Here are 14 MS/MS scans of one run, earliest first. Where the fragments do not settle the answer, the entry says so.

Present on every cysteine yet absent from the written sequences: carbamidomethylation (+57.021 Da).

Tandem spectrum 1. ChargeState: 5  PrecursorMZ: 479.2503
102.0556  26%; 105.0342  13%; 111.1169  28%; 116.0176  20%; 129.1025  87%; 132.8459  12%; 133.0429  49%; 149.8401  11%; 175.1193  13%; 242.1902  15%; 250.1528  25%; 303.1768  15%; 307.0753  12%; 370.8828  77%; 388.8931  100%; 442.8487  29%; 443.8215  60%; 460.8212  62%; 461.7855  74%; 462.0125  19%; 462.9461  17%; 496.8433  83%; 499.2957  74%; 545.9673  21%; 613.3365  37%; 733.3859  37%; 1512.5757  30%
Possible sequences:
#1 KLPECEAVCGKPKNPANPVQR (confidence 90%)
Molecular formula: C101H170N32O31S2 | Monoisotopic mass: 2391.2151 Da | Backbone bonds with an ion: 7 of 20 | Neutral mass: 2391.215 Da
Ions assigned: y(4) = 499.2957, C(cam) immonium = 133.0429, y(13)++ = 733.3859, y(5) = 613.3365, E immonium = 102.0556, y(4)++ = 250.1528, y(15)+++ = 545.9673, b(2) = 242.1902, y(2) = 303.1768, y(1) = 175.1193

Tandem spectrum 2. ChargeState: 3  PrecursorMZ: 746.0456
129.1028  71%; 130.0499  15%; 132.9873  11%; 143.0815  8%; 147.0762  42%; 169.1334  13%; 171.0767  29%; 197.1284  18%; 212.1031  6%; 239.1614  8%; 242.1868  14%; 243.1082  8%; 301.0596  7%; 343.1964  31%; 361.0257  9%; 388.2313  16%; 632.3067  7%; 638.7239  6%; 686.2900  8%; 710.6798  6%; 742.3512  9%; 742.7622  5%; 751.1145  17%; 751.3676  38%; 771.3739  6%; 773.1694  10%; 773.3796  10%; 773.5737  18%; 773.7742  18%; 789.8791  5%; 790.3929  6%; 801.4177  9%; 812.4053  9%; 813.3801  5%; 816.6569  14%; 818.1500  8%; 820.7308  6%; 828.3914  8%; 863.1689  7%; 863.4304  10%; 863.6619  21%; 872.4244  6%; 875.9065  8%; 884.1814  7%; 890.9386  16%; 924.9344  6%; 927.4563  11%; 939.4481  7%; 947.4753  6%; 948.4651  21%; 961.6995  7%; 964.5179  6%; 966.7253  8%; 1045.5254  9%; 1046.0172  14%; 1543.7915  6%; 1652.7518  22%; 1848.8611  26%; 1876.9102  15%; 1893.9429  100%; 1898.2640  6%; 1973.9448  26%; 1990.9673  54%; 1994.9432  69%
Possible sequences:
#1 KLPECEAVCGKPKNPANPVQ (confidence 90%)
Molecular formula: C95H158N28O30S2 | Monoisotopic mass: 2235.1140 Da | Backbone bonds with an ion: 7 of 19 | Neutral mass: 2235.115 Da
Ions assigned: b(17) = 1893.9429, y(18) = 1994.9432, b(18) = 1990.9673, y(1) = 147.0762, y(3) = 343.1964, b(18)-NH3 = 1973.9448, int PV = 197.1284, y(1)-NH3 = 130.0499, b(17)-NH3 = 1876.9102, b(2) = 242.1868, y(19)-NH3++ = 1046.0172, int PV-CO = 169.1334, b(8) = 927.4563, b(19)++ = 1045.5254, y(16)-H2O++ = 875.9065, b(7) = 828.3914, int NP = 212.1031, y(9) = 964.5179, b(17)++ = 947.4753

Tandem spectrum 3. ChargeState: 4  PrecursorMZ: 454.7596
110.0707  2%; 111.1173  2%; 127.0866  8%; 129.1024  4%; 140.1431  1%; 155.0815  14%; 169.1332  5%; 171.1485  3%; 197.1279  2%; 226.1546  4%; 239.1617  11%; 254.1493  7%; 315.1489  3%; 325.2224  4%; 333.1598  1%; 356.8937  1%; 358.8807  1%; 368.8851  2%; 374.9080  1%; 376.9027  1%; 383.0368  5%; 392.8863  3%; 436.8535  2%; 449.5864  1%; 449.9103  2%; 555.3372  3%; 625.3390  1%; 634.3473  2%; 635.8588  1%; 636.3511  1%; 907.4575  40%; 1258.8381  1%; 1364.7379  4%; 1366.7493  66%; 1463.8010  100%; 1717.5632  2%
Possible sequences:
#1 GPVVPPCPGRIRHFKV (confidence 90%)
Molecular formula: C83H134N26O18S | Monoisotopic mass: 1815.0090 Da | Backbone bonds with an ion: 6 of 15 | Neutral mass: 1815.009 Da
Ions assigned: y(12) = 1463.8010, y(11) = 1366.7493, b(2) = 155.0815, a(2) = 127.0866, b(3) = 254.1493, a(3) = 226.1546, y(9)++ = 555.3372, y(3)++ = 197.1279, H immonium = 110.0707

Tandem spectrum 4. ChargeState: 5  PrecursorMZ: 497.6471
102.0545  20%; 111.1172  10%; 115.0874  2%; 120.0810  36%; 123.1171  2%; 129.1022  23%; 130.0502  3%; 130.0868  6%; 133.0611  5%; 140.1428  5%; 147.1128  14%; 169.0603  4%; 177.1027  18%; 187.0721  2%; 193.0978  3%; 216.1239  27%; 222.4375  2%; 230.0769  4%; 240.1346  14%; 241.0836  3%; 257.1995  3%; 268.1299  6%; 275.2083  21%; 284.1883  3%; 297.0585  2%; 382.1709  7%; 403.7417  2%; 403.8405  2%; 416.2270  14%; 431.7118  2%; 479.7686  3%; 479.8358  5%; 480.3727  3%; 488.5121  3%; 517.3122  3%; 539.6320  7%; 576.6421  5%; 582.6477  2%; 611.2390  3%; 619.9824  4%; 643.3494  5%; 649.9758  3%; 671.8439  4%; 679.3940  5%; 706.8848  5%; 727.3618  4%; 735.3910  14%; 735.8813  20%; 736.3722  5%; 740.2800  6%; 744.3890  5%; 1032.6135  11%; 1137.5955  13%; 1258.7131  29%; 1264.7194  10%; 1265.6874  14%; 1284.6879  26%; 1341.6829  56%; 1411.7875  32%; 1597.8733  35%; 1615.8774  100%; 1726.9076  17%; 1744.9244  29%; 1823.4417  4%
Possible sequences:
#1 [Gln->pyro-Glu]-QGVNDNEEGFFSARGHRPLDKK (confidence 90%)
Molecular formula: C107H162N34O35 | Monoisotopic mass: 2483.1942 Da | Backbone bonds with an ion: 10 of 21 | Neutral mass: 2483.199 Da
Ions assigned: y(14) = 1615.8774, F immonium = 120.0810, y(14)-H2O = 1597.8733, y(12) = 1411.7875, y(15) = 1744.9244, y(1)-H2O = 129.1022, y(2) = 275.2083, E immonium = 102.0545, y(15)-H2O = 1726.9076, a(3) = 240.1346, y(1) = 147.1128, y(11) = 1264.7194, b(4) = 382.1709, y(1)-NH3 = 130.0868, b(3) = 268.1299, b(7) = 740.2800, int ND = 230.0769, b(2) = 169.0603, b(6) = 611.2390, int EG = 187.0721

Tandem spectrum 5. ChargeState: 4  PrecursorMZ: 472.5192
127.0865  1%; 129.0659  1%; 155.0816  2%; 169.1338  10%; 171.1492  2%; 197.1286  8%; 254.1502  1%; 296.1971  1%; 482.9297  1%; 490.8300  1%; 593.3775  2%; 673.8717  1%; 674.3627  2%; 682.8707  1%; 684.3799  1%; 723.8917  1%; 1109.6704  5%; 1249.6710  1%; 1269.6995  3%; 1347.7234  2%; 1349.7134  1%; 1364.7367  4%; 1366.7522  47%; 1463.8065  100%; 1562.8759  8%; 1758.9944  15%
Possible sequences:
#1 AGPVVPPCPGRIRHFKV (confidence 90%)
Molecular formula: C86H139N27O19S | Monoisotopic mass: 1886.0461 Da | Backbone bonds with an ion: 7 of 16 | Neutral mass: 1886.048 Da
Ions assigned: y(12) = 1463.8065, y(11) = 1366.7522, y(15) = 1758.9944, y(13) = 1562.8759, y(3)++ = 197.1286, y(9) = 1109.6704, y(10) = 1269.6995, int GP = 155.0816, y(12)-NH3++ = 723.8917, int PVV = 296.1971, int GPV = 254.1502, b(2) = 129.0659, int GP-CO = 127.0865

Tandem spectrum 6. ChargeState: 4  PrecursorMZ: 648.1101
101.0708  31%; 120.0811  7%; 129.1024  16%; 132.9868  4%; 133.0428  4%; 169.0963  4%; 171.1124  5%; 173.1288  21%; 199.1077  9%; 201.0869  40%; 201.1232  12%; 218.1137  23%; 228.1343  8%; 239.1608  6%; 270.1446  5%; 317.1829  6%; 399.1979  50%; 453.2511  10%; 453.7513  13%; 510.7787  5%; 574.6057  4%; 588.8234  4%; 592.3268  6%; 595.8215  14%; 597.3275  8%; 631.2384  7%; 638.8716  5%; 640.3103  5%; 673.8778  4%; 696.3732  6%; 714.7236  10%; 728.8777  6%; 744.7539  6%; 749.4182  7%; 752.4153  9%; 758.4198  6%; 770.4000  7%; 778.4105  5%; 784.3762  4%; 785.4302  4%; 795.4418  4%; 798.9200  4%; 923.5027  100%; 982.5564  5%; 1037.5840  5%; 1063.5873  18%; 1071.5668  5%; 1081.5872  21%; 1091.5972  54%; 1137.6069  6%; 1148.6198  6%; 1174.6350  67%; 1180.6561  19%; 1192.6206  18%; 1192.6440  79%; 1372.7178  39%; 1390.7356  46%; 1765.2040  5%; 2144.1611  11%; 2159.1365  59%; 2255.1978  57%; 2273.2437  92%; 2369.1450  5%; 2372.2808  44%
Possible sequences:
#1 TVLTRHSQPATPTPLQSRTSIVQA (confidence 90%)
Molecular formula: C111H189N35O36 | Monoisotopic mass: 2588.4034 Da | Backbone bonds with an ion: 9 of 23 | Neutral mass: 2588.411 Da
Ions assigned: b(8) = 923.5027, b(21) = 2273.2437, b(11) = 1192.6440, b(11)-H2O = 1174.6350, b(21)-H2O = 2255.1978, b(10) = 1091.5972, b(13) = 1390.7356, b(22) = 2372.2808, y(2)-NH3 = 201.0869, b(13)-H2O = 1372.7178, Q immonium = 101.0708, y(2) = 218.1137, a(2) = 173.1288, b(8)-NH3++ = 453.7513, b(2) = 201.1232, b(8)-H2O++ = 453.2511, int TP = 199.1077, int VQ = 228.1343, y(3) = 317.1829, b(21)+++ = 758.4198, b(9)++ = 510.7787, int PAT = 270.1446, b(20)-H2O++ = 1071.5668, b(7)-NH3 = 778.4105, int TP-CO = 171.1124, y(15)++ = 785.4302, b(7) = 795.4418, int PA = 169.0963

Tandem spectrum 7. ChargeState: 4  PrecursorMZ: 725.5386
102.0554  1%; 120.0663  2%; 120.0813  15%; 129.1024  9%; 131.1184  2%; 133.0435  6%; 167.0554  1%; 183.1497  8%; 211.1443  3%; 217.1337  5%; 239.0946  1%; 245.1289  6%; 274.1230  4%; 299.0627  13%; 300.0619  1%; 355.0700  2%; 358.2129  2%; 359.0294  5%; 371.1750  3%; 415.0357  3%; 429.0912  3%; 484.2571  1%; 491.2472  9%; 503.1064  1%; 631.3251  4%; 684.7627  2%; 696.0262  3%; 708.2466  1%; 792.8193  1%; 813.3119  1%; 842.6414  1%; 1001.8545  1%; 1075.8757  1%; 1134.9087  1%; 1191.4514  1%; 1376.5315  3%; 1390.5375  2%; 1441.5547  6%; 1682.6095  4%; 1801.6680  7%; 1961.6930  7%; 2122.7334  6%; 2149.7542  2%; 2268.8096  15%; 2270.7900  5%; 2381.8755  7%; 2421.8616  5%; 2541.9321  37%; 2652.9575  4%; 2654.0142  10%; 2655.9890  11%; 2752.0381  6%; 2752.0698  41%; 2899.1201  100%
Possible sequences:
#1 FPICIFCCGCCHRSKCGMCCKT (confidence 90%)
Molecular formula: C115H183N37O33S9 | Monoisotopic mass: 2898.1265 Da | Backbone bonds with an ion: 9 of 21 | Neutral mass: 2898.125 Da
Ions assigned: precursor = 2899.1201, y(21) = 2752.0698, y(19) = 2541.9321, y(17) = 2268.8096, F immonium = 120.0813, y(15) = 1961.6930, y(18) = 2381.8755, y(14) = 1801.6680, b(2) = 245.1289, C(cam) immonium = 133.0435, a(2) = 217.1337, b(5) = 631.3251, int PIC = 371.1750, y(21)++ = 1376.5315, b(3) = 358.2129, y(1) = 120.0663, b(21)++ = 1390.5375, y(18)++ = 1191.4514, int PICI = 484.2571, y(1)-H2O = 102.0554, y(17)++ = 1134.9087, y(12)++ = 792.8193

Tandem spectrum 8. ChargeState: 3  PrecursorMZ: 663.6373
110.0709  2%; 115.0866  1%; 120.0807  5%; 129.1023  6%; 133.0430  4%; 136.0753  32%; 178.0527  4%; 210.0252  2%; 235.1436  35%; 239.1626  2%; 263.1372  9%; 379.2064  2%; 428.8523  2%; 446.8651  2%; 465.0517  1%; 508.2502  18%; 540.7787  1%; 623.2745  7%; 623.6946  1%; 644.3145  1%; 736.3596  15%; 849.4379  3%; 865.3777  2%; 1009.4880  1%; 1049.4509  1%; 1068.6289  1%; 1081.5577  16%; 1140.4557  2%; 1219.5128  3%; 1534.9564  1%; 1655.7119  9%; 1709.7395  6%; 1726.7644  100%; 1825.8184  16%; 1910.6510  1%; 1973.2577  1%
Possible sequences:
#1 YVATRDNCCILDERFG (confidence 99%)
Molecular formula: C83H129N25O28S2 | Monoisotopic mass: 1987.8880 Da | Backbone bonds with an ion: 8 of 15 | Neutral mass: 1987.890 Da
Ions assigned: y(14) = 1726.7644, a(2) = 235.1436, Y immonium = 136.0753, y(4) = 508.2502, y(15) = 1825.8184, y(6) = 736.3596, b(2) = 263.1372, y(13) = 1655.7119, y(5) = 623.2745, y(14)-NH3 = 1709.7395, F immonium = 120.0807, C(cam) immonium = 133.0430, y(7) = 849.4379, b(9) = 1140.4557, y(3) = 379.2064

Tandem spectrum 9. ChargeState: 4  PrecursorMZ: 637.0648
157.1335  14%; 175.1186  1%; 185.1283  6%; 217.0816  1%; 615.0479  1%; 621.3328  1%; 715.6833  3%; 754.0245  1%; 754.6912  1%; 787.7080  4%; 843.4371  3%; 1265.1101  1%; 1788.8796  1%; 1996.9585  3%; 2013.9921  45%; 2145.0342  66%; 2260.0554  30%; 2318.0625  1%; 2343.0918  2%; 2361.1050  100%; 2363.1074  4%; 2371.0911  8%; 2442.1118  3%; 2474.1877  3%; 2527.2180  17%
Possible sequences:
#1 ALTDMPQMRMELERPGGNEITR (confidence 90%)
Molecular formula: C104H177N33O35S3 | Monoisotopic mass: 2544.2247 Da | Backbone bonds with an ion: 9 of 21 | Neutral mass: 2544.230 Da
Ions assigned: y(20) = 2361.1050, y(18) = 2145.0342, y(17) = 2013.9921, y(19) = 2260.0554, a(2) = 157.1335, b(2) = 185.1283, y(20)+++ = 787.7080, y(18)+++ = 715.6833, y(17)-NH3 = 1996.9585, y(8) = 843.4371, y(21) = 2474.1877, y(20)-H2O = 2343.0918, int TD = 217.0816, y(11)++ = 621.3328, y(19)+++ = 754.0245, y(1) = 175.1186, y(15) = 1788.8796

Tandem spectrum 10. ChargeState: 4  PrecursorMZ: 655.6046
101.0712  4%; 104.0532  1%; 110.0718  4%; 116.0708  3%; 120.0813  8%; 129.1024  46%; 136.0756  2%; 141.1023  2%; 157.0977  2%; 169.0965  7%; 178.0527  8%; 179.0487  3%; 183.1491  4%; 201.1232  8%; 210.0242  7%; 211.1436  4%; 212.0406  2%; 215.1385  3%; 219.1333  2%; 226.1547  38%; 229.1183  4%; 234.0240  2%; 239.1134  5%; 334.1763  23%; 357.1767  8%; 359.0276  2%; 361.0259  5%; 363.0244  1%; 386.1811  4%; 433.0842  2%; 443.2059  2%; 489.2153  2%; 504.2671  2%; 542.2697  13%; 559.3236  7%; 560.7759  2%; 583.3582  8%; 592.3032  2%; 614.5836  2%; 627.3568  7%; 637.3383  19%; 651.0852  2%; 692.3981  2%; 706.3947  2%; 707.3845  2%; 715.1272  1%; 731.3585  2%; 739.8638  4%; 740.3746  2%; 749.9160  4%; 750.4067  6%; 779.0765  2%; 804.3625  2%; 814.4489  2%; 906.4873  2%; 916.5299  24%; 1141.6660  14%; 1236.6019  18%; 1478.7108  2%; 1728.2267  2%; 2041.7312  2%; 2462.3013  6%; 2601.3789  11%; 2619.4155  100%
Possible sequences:
#1 GVKGKFMSASQDLEPKPLFPKPAF (confidence 90%)
Molecular formula: C123H191N29O32S | Monoisotopic mass: 2618.3931 Da | Backbone bonds with an ion: 10 of 23 | Neutral mass: 2618.389 Da
Ions assigned: precursor = 2619.4155, a(2) = 129.1024, y(8) = 916.5299, y(3) = 334.1763, b(12) = 1236.6019, y(10) = 1141.6660, int QDL = 357.1767, int PKPLF = 583.3582, F immonium = 120.0813, y(5) = 559.3236, y(11)-NH3++ = 627.3568, y(13)++ = 749.9160, Q immonium = 101.0712, b(14)++ = 739.8638, y(6) = 706.3947, y(21)+++ = 779.0765, b(14)-NH3++ = 731.3585, b(14) = 1478.7108, y(12)++ = 692.3981, b(2) = 157.0977, b(9) = 906.4873, M immonium = 104.0532

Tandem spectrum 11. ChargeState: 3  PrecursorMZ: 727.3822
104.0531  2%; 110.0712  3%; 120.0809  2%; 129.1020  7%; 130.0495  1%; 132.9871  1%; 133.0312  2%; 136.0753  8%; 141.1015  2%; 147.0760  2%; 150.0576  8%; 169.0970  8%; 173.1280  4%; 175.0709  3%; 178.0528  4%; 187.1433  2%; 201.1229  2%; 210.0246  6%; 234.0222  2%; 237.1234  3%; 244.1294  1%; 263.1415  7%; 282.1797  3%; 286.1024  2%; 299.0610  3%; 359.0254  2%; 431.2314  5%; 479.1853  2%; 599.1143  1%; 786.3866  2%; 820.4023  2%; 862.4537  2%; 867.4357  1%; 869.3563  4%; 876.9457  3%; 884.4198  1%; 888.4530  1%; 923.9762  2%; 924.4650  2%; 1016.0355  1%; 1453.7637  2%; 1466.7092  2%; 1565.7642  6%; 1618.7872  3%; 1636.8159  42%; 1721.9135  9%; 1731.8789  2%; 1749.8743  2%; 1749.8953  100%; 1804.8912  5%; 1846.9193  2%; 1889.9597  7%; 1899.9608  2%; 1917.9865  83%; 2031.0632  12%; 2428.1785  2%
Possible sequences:
#1 [Gln->pyro-Glu]-QQYNRVGKVEHGSVALPAIM (confidence 90%)
Molecular formula: C96H154N28O28S | Monoisotopic mass: 2179.1208 Da | Backbone bonds with an ion: 7 of 19 | Neutral mass: 2179.125 Da
Ions assigned: b(16) = 1749.8953, b(18) = 1917.9865, b(15) = 1636.8159, b(19) = 2031.0632, y(1) = 150.0576, int PA = 169.0970, Y immonium = 136.0753, y(2) = 263.1415, b(14) = 1565.7642, y(4) = 431.2314, int ALP = 282.1797, H immonium = 110.0712, b(15)-H2O = 1618.7872, M immonium = 104.0531, b(18)-H2O = 1899.9608, b(16)-H2O = 1731.8789, int PA-CO = 141.1015, b(17)++ = 923.9762, b(13) = 1466.7092, b(19)++ = 1016.0355, int GSV = 244.1294

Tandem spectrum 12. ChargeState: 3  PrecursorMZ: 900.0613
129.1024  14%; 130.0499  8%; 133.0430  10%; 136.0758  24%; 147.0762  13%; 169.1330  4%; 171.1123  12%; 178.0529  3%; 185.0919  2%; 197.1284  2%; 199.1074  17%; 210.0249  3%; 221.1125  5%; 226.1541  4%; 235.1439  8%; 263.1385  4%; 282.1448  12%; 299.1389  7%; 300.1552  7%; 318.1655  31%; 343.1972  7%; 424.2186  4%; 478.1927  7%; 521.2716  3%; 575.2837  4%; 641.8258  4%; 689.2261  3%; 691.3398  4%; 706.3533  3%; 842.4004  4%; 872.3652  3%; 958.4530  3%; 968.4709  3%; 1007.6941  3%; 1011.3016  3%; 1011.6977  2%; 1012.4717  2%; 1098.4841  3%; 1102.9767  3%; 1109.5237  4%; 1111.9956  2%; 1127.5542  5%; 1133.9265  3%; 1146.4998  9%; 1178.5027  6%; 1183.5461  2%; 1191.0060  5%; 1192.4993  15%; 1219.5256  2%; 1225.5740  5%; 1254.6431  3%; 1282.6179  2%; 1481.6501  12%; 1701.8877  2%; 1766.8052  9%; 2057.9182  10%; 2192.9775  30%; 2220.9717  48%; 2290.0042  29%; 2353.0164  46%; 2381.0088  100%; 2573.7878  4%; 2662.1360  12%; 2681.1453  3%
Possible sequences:
#1 YVATRDNCCILDERFGSYCPTT (confidence 90%)
Molecular formula: C113H172N32O39S3 | Monoisotopic mass: 2697.1622 Da | Backbone bonds with an ion: 8 of 21 | Neutral mass: 2697.162 Da
Ions assigned: b(19) = 2381.0088, b(18) = 2220.9717, a(19) = 2353.0164, y(3) = 318.1655, a(18) = 2192.9775, Y immonium = 136.0758, int PT = 199.1074, b(12) = 1481.6501, int VA = 171.1123, b(17) = 2057.9182, C(cam) immonium = 133.0430, b(14) = 1766.8052, a(2) = 235.1439, y(4) = 478.1927, y(3)-H2O = 300.1552, y(2) = 221.1125, b(19)++ = 1191.0060, b(2) = 263.1385, b(6) = 706.3533

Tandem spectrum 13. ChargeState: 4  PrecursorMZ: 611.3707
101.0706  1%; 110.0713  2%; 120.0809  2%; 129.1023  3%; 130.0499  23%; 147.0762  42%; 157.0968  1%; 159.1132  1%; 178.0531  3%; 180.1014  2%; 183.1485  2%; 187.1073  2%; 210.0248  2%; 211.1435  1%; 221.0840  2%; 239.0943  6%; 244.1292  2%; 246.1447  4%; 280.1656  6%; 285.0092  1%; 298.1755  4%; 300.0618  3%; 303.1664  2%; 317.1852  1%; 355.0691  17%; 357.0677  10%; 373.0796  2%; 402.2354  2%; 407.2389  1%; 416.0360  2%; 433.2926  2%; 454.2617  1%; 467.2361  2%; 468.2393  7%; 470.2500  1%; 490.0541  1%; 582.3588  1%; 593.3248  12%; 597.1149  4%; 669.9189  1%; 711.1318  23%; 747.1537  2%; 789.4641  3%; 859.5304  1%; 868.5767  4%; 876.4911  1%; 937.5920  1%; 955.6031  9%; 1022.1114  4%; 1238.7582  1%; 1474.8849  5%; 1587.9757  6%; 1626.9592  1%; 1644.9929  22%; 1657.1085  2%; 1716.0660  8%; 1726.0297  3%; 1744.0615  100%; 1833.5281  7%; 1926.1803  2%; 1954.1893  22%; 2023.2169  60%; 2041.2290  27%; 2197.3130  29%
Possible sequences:
#1 KPRLLLFSPSVVHLGVPLSVGVQ (confidence 99%)
Molecular formula: C115H192N30O28 | Monoisotopic mass: 2441.4522 Da | Backbone bonds with an ion: 12 of 22 | Neutral mass: 2441.454 Da
Ions assigned: b(16) = 1744.0615, b(19)-H2O = 2023.2169, y(1) = 147.0762, b(21) = 2197.3130, b(19) = 2041.2290, y(1)-NH3 = 130.0499, b(18) = 1954.1893, b(15) = 1644.9929, b(8) = 955.6031, a(16) = 1716.0660, b(14) = 1587.9757, int PLS-H2O = 280.1656, b(13) = 1474.8849, b(7) = 868.5767, int PLS = 298.1755, y(20)-H2O++ = 1022.1114, y(2) = 246.1447, int GV-CO = 129.1023, int SVG = 244.1292, y(3) = 303.1664, F immonium = 120.0809, H immonium = 110.0713, y(4) = 402.2354, int SV = 187.1073, int PL-CO = 183.1485, int SV-CO = 159.1132, b(11) = 1238.7582, int PL = 211.1435, int GV = 157.0968, b(8)-H2O = 937.5920, Q immonium = 101.0706, int VHLG = 407.2389

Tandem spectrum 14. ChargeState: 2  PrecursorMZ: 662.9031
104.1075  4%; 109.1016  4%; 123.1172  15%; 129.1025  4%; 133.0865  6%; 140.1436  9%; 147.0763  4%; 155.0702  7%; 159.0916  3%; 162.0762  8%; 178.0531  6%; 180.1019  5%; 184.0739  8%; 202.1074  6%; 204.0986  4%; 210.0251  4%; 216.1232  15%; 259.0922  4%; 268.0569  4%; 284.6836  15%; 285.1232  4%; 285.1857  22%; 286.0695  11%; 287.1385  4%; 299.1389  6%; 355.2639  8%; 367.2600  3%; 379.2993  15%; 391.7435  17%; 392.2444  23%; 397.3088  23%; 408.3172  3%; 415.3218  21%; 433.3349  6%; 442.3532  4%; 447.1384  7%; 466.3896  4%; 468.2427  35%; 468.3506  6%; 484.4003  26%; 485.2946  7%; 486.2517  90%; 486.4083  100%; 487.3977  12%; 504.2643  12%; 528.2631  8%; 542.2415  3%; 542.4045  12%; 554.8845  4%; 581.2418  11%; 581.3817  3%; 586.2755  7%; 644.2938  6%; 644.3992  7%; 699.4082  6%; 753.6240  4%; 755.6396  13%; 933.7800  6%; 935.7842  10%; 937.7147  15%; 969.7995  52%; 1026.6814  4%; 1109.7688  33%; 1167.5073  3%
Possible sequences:
#1 ALGAVIALLLWGQ (confidence 60%)
Neutral mass: 1323.792 Da
Ions assigned: y(2) = 204.0986, y(1) = 147.0763, W immonium = 159.0916

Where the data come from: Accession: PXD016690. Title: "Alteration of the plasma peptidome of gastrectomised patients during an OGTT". The sample derives from Homo sapiens. Sample conditions: material: blood plasma; extract: acetonitrile precipitation and HLB solid-phase extraction (peptides). The samples were not digested with a protease. Run on Q Exactive.